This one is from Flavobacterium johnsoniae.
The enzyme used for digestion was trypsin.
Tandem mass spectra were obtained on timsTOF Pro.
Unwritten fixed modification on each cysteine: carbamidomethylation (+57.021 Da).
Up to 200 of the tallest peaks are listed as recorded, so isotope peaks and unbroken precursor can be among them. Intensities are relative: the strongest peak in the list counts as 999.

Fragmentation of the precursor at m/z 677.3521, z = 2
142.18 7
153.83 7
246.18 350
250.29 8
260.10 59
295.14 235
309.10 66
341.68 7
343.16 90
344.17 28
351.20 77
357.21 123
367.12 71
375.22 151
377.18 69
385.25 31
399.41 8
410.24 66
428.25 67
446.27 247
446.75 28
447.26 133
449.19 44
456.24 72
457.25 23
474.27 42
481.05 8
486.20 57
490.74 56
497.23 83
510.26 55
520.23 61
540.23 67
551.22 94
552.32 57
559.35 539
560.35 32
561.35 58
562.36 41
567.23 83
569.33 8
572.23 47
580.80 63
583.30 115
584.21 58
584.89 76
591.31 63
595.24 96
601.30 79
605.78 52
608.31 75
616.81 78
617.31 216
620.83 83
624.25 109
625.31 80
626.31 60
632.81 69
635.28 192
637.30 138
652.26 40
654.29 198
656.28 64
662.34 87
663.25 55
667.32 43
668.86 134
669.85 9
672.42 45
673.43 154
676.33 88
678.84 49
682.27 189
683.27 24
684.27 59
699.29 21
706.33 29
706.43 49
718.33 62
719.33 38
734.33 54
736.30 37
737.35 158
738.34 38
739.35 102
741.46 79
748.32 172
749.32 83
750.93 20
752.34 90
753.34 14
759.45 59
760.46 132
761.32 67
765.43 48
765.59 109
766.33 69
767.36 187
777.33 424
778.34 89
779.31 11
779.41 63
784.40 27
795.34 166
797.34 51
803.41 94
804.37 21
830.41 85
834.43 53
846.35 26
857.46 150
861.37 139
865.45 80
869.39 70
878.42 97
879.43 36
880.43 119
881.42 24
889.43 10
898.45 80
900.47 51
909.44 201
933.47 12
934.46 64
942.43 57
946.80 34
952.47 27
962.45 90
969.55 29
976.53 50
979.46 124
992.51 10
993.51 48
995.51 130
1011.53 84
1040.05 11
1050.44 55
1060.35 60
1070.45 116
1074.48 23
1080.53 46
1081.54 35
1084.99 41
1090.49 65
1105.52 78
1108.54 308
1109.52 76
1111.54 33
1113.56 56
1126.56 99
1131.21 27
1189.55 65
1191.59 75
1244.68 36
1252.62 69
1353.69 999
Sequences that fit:
1) NLDLDSIIAEVK with an aluminium ion in place of three protons (+23.958 Da); the site is not settled (very likely)
Neutral mass: 1352.690 Da
Matched peaks:
246.18,y2
343.16,b3
344.17,b3+i
357.21,y3-H2O
375.22,y3
385.25,internal-SIIA
428.25,y4-H2O
446.27,y4
456.24,b4
457.25,b4+i
559.35,y5
560.35,y5+i
567.23,a5
595.24,b5
672.42,y6
682.27,b6
741.46,y7-H2O
759.45,y7
767.36,a7
777.33,b7-H2O
795.34,b7
880.43,y8-H2O
881.42,y8-NH3
898.45,y8
962.45,b9-NH3
979.46,b9
993.51,y9-H2O
1011.53,y9
1090.49,b10-H2O
1108.54,y10-H2O
1109.52,y10-NH3
1126.56,y10
1189.55,b11-H2O
1353.69,precursor